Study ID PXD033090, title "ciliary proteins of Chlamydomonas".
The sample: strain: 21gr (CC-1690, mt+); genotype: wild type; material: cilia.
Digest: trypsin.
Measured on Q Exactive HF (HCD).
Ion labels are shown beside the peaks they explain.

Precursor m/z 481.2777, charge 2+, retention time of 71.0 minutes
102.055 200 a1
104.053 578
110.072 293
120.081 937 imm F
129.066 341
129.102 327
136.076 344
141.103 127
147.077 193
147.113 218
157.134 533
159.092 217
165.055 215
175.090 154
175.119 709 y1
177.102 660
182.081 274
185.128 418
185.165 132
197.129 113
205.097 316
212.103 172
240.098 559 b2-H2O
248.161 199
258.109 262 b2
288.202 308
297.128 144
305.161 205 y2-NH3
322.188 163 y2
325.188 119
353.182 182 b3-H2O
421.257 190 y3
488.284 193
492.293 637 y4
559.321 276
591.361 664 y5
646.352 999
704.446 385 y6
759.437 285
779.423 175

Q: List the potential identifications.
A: EQIVAVFR
Posterior probability: 0.99